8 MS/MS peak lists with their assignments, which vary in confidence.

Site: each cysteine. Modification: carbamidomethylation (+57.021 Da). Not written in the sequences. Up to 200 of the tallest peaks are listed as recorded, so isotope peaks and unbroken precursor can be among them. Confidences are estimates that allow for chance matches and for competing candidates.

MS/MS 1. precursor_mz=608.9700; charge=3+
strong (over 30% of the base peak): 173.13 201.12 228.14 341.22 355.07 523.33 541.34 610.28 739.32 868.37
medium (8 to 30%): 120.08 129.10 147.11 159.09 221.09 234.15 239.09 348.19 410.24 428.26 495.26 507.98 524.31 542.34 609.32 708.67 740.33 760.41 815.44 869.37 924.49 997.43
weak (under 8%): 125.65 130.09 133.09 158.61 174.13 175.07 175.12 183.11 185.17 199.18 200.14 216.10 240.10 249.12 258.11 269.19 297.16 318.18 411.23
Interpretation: SLLNLLSSQEEDFNSK isolated at M+1
ID confidence: 55%
Alternatives: SLLNLLSSQ[Deamidated]EEDFNSK (30%)
Protein match: Fanconi anemia group I protein (FANCI, Q9NVI1) | Protein positions: 965-980 | Taxon: Homo sapiens | Measured neutral mass: 1823.888 Da (M+1 peak)
Interpreted peaks for the first candidate:
147.11 y1
234.15 y2
348.19 y3
495.26 y4
739.32 y6
868.37 y7
201.12 b2
428.26 b4
541.34 b5
129.10 y1-H2O
130.09 y1-NH3
183.11 b2-H2O
410.24 b4-H2O
411.23 b4-NH3
523.33 b5-H2O
524.31 b5-NH3
173.13 a2
175.07 SS internal
200.14 LN-CO internal
216.10 SQ internal
228.14 LN internal
258.11 QE internal
341.22 LLN internal
120.08 imm F
174.13 a2 isotope
542.34 b5 isotope
869.37 y7 isotope

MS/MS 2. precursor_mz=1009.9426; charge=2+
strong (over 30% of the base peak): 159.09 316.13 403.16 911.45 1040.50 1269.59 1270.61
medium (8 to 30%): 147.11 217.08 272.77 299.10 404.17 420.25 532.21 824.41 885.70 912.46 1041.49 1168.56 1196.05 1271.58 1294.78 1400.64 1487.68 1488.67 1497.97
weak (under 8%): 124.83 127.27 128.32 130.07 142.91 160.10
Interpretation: SEWQ[Deamidated]SMTQESFQESSVK
ID confidence: 98%
Alternatives: none found
Modified residues: deamidation on Q4 | Precursor mass error: +6.5 ppm | Protein match: SUN domain-containing protein 2 (SUN2, Q9UH99) | Protein positions: 393-409 | Taxon: Homo sapiens | Measured neutral mass: 2017.871 Da
Interpreted peaks:
147.11 y1
420.25 y4
824.41 y7
911.45 y8
1040.50 y9
1168.56 y10
1269.59 y11
1400.64 y12
1487.68 y13
217.08 b2
403.16 b3
532.21 b4
316.13 EW internal
159.09 imm W
160.10 imm W isotope
404.17 b3 isotope
1041.49 y9 isotope
1488.67 y13 isotope

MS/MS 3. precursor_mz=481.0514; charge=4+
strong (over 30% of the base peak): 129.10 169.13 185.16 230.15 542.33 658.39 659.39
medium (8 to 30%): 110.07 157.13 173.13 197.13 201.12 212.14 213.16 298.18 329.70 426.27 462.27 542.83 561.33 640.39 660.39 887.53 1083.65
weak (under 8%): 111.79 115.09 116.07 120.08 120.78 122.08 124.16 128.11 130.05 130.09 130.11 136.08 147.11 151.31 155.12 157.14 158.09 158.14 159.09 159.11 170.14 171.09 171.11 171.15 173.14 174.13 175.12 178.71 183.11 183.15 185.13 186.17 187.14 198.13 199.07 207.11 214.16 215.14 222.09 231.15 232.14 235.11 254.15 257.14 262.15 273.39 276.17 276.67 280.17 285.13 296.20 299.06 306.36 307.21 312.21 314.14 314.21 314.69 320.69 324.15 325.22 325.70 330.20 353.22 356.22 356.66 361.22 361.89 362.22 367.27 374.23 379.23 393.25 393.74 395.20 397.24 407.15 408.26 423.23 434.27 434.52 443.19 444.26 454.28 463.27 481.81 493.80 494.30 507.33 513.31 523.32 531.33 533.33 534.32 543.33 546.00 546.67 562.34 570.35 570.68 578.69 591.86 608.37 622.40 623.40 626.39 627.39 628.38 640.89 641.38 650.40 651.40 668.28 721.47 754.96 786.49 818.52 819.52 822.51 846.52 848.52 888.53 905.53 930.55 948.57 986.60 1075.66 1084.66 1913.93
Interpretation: LVTVTKPVPVTKPVTVSR
ID confidence: 99%
Alternatives: none found
Modified residues: none | Precursor mass error: -0.4 ppm | Protein match: Zinc finger protein 512B (ZNF512B, Q96KM6) | Protein positions: 281-298 | Taxon: Homo sapiens | Measured neutral mass: 1920.176 Da
Interpreted peaks:
175.12 y1
262.15 y2
361.22 y3
462.27 y4
561.33 y5
658.39 y6
329.70 y6²⁺
786.49 y7
393.74 y7²⁺
887.53 y8
444.26 y8²⁺
986.60 y9
493.80 y9²⁺
1083.65 y10
542.33 y10²⁺
361.89 y10³⁺
591.86 y11²⁺
640.39 y12²⁺
754.96 y14²⁺
570.35 y16³⁺
213.16 b2
314.21 b3
158.09 y1-NH3
320.69 y6-H2O²⁺
533.33 y10-H2O²⁺
846.52 y16-NH3²⁺
296.20 b3-H2O
721.47 b7-H2O
185.16 a2
169.13 PV-CO internal
173.13 VT-CO internal
183.11 VT-H2O internal
197.13 PV internal
201.12 VT internal
212.14 TK-H2O internal
230.15 TK internal
280.17 PVT-H2O internal
298.18 PVT internal
325.22 KPV internal
397.24 VPVT internal
426.27 VTKP internal
523.32 PVTKP internal
170.14 PV-CO internal isotope
174.13 VT-CO internal isotope
186.17 a2 isotope
198.13 PV internal isotope
214.16 b2 isotope
231.15 TK internal isotope
330.20 y6²⁺ isotope
362.22 y10³⁺ isotope
463.27 y4 isotope
494.30 y9²⁺ isotope
542.83 y10²⁺ isotope
543.33 y10²⁺ 2nd isotope
562.34 y5 isotope
570.68 y16³⁺ isotope
640.89 y12²⁺ isotope
659.39 y6 isotope
660.39 y6 2nd isotope
888.53 y8 isotope
1084.66 y10 isotope

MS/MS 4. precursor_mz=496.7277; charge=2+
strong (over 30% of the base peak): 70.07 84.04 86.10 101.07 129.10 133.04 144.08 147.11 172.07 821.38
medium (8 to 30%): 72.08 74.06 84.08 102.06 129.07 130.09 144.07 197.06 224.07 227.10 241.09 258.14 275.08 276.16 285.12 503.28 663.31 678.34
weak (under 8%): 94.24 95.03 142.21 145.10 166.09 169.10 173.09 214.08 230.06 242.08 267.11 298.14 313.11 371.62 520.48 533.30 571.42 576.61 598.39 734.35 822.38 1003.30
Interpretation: [Carbamyl]-QSACNLEK
ID confidence: 99%
Alternatives: none found
Modified residues: carbamylation on the N-terminus | Precursor mass error: +1.6 ppm | Protein match: Myosin-9 (MYH9, P35579) | Protein positions: 1434-1441 | Taxon: Homo sapiens | Measured neutral mass: 991.441 Da
Interpreted peaks:
147.11 y1
276.16 y2
503.28 y4
663.31 y5
734.35 y6
821.38 y7
172.07 b1
129.10 y1-H2O
130.09 y1-NH3
258.14 y2-H2O
241.09 b2-H2O
242.08 b2-NH3
313.11 b3-NH3
144.08 a1
275.08 CN internal
84.04 imm E-H2O
84.08 imm K-NH3
86.10 imm L/I
101.07 imm Q
102.06 imm E
133.04 imm C(cam)
822.38 y7 isotope

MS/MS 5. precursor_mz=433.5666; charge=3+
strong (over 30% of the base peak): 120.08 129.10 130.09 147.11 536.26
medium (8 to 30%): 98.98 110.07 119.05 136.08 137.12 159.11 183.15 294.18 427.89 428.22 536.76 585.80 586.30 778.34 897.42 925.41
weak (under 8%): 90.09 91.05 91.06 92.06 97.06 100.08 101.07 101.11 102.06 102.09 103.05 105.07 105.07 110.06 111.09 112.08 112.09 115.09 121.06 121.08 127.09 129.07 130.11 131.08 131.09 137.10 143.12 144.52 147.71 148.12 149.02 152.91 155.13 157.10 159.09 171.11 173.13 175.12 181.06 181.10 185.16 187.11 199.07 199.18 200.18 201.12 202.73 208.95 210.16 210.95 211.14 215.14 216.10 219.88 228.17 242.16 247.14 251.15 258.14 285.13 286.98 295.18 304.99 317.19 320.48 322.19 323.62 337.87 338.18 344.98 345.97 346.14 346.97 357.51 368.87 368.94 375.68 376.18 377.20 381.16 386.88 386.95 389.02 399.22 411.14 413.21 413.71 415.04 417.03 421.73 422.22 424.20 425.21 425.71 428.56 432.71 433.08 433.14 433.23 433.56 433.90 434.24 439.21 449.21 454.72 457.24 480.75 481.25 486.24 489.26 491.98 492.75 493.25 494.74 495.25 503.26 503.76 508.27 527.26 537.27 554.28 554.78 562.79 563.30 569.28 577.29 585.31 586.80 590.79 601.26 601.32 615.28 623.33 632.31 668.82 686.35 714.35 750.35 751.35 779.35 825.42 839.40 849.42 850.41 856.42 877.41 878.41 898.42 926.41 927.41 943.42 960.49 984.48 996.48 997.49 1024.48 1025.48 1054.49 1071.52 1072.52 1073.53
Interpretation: KVSQNREYFK
ID confidence: 99%
Alternatives: none found
Modified residues: none | Precursor mass error: +0.1 ppm | Protein match: Neutrophil gelatinase-associated lipocalin (LCN2, P80188) | Protein positions: 145-154 | Taxon: Homo sapiens | Measured neutral mass: 1297.678 Da
Interpreted peaks:
147.11 y1
294.18 y2
457.24 y3
856.42 y6
984.48 y7
492.75 y7²⁺
1071.52 y8
536.26 y8²⁺
585.80 y9²⁺
228.17 b2
421.73 b7²⁺
503.26 b8²⁺
129.10 y1-H2O
130.09 y1-NH3
285.13 y4-NH3²⁺
839.40 y6-NH3
1054.49 y8-NH3
527.26 y8-H2O²⁺
577.29 y9-NH3²⁺
210.16 b2-H2O
211.14 b2-NH3
825.42 b7-NH3
413.21 b7-NH3²⁺
494.74 b8-NH3²⁺
101.11 a1
200.18 a2
427.89 prec-NH3³⁺
433.56 prec³⁺
159.11 VS-CO internal
187.11 VS internal
216.10 SQ internal
449.21 REY internal
101.07 imm Q
102.06 imm E
112.09 imm R-NH3
120.08 imm F
136.08 imm Y
121.08 imm F isotope
130.11 y1-H2O isotope
131.09 y1-NH3 isotope
148.12 y1 isotope
295.18 y2 isotope
413.71 b7-NH3²⁺ isotope
428.22 prec-NH3³⁺ isotope
428.56 prec-NH3³⁺ 2nd isotope
433.90 prec³⁺ isotope
434.24 prec³⁺ 2nd isotope
493.25 y7²⁺ isotope
495.25 b8-NH3²⁺ isotope
503.76 b8²⁺ isotope
536.76 y8²⁺ isotope
537.27 y8²⁺ 2nd isotope
586.30 y9²⁺ isotope
586.80 y9²⁺ 2nd isotope
1072.52 y8 isotope
1073.53 y8 2nd isotope

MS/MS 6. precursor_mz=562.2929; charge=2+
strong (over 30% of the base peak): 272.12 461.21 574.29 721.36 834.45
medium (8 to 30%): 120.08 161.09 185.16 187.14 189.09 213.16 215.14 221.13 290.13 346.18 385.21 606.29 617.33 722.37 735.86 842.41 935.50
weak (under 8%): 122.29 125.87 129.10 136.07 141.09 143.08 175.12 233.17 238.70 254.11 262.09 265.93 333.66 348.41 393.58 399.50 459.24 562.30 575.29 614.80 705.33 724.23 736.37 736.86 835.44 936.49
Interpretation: TSTIFLN[Deamidated]GNR
ID confidence: 99%
Alternatives: none found
Modified residues: deamidation on N7 | Precursor mass error: +3.8 ppm | Protein match: Tenascin-X (TNXB, P22105) | Protein positions: 4043-4052 | Taxon: Homo sapiens | Measured neutral mass: 1122.571 Da
Interpreted peaks:
175.12 y1
346.18 y3
461.21 y4
574.29 y5
721.36 y6
834.45 y7
935.50 y8
189.09 b2
290.13 b3
272.12 b3-H2O
385.21 b4-H2O
161.09 a2
187.14 TI-CO internal
215.14 TI internal
120.08 imm F
575.29 y5 isotope
722.37 y6 isotope
835.44 y7 isotope

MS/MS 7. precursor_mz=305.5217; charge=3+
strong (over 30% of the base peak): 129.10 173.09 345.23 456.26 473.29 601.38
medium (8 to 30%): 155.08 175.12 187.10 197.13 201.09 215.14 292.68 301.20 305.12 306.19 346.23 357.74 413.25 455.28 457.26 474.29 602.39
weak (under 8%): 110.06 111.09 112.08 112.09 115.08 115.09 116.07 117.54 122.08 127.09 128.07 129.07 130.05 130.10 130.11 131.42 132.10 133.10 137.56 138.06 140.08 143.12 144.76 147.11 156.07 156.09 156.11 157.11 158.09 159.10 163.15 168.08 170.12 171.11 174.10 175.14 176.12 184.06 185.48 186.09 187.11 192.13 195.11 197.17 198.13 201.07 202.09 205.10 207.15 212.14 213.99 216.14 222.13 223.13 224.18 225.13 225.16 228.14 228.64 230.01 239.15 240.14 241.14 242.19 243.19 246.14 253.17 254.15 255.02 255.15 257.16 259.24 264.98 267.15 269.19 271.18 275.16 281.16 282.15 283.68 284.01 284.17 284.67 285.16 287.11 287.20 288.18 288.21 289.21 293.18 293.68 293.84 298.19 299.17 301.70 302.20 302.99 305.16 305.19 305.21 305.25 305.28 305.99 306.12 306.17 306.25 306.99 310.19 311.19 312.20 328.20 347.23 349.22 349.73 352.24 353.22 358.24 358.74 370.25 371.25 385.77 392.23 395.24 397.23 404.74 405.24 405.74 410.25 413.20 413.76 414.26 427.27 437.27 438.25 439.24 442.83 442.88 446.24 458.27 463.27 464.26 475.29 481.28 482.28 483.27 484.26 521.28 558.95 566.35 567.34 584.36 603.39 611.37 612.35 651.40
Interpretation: AEIKQGIR
ID confidence: 99%
Alternatives: none found
Modified residues: none | Precursor mass error: +9.6 ppm | Protein match: Syntenin-1 (SDCBP, O00560) | Protein positions: 106-113 | Taxon: Homo sapiens | Measured neutral mass: 913.543 Da
Interpreted peaks:
175.12 y1
288.21 y2
345.23 y3
473.29 y4
601.38 y5
301.20 y5²⁺
357.74 y6²⁺
201.09 b2
157.11 y1-H2O
158.09 y1-NH3
271.18 y2-NH3
328.20 y3-NH3
455.28 y4-H2O
456.26 y4-NH3
584.36 y5-NH3
292.68 y5-NH3²⁺
349.22 y6-NH3²⁺
413.25 y7-H2O²⁺
173.09 a2
143.12 GI-CO internal
171.11 GI internal
186.09 QG internal
242.19 IK internal
257.16 KQ internal
299.17 QGI internal
370.25 IKQ internal
427.27 IKQG internal
112.09 imm R-NH3
159.10 y1-NH3 isotope
174.10 a2 isotope
176.12 y1 isotope
202.09 b2 isotope
243.19 IK internal isotope
289.21 y2 isotope
293.18 y5-NH3²⁺ isotope
293.68 y5-NH3²⁺ 2nd isotope
301.70 y5²⁺ isotope
302.20 y5²⁺ 2nd isotope
346.23 y3 isotope
347.23 y3 2nd isotope
349.73 y6-NH3²⁺ isotope
358.24 y6²⁺ isotope
358.74 y6²⁺ 2nd isotope
371.25 IKQ internal isotope
413.76 y7-H2O²⁺ isotope
414.26 y7-H2O²⁺ 2nd isotope
457.26 y4-NH3 isotope
458.27 y4-NH3 2nd isotope
474.29 y4 isotope
475.29 y4 2nd isotope
602.39 y5 isotope
603.39 y5 2nd isotope

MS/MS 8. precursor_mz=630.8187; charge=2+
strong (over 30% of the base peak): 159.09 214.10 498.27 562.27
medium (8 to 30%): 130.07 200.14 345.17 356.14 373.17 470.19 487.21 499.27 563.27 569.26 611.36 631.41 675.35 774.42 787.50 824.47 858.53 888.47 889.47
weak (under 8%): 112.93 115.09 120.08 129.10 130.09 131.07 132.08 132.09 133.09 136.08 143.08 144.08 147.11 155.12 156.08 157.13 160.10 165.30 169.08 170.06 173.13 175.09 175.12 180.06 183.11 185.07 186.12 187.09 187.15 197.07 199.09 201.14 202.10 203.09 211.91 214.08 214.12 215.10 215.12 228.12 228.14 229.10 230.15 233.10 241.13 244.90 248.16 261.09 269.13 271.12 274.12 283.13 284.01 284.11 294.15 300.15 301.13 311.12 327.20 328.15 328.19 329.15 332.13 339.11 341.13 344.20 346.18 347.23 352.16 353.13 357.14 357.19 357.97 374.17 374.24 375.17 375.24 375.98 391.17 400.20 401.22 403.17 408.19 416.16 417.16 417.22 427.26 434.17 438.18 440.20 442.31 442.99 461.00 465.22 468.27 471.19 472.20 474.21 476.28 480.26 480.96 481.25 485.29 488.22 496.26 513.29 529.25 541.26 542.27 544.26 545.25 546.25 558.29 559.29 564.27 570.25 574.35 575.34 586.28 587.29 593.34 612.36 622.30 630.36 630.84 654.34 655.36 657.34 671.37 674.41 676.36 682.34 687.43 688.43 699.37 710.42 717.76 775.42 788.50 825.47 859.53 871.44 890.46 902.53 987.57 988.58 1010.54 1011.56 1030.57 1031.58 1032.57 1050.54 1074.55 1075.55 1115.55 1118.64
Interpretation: WWNVLPGNM[Oxidation]K
ID confidence: 99%
Alternatives: none found
Modified residues: oxidation on M9 | Precursor mass error: +8.5 ppm | Protein match: Endosome/lysosome-associated apoptosis and autophagy regulator family member 2 (ELAPOR2, A8MWY0) | Protein positions: 442-451 | Taxon: Homo sapiens | Measured neutral mass: 1259.623 Da
Interpreted peaks:
147.11 y1
294.15 y2
408.19 y3
465.22 y4
562.27 y5
675.35 y6
774.42 y7
888.47 y8
1074.55 y9
373.17 b2
487.21 b3
586.28 b4
699.37 b5
129.10 y1-H2O
130.09 y1-NH3
230.15 y2-CH4SO
344.20 y3-CH4SO
391.17 y3-NH3
401.22 y4-CH4SO
498.27 y5-CH4SO
545.25 y5-NH3
611.36 y6-CH4SO
710.42 y7-CH4SO
824.47 y8-CH4SO
871.44 y8-NH3
470.19 b3-NH3
569.26 b4-NH3
682.34 b5-NH3
345.17 a2
558.29 a4
671.37 a5
622.30 prec-NH3²⁺
186.12 NV-CO internal
214.12 NV internal
269.13 PGN internal
301.13 WN internal
327.20 NVL internal
400.20 WNV internal
416.16 PGNM[Oxidation] internal
513.29 WNVL internal
159.09 imm W
160.10 imm W isotope
215.12 NV internal isotope
346.18 a2 isotope
374.17 b2 isotope
471.19 b3-NH3 isotope
488.22 b3 isotope
499.27 y5-CH4SO isotope
546.25 y5-NH3 isotope
559.29 a4 isotope
563.27 y5 isotope
587.29 b4 isotope
612.36 y6-CH4SO isotope
676.36 y6 isotope
775.42 y7 isotope
825.47 y8-CH4SO isotope
889.47 y8 isotope
1075.55 y9 isotope

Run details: The analysed material came from Homo sapiens. The sample was digested using trypsin. The data were collected using HCD fragmentation.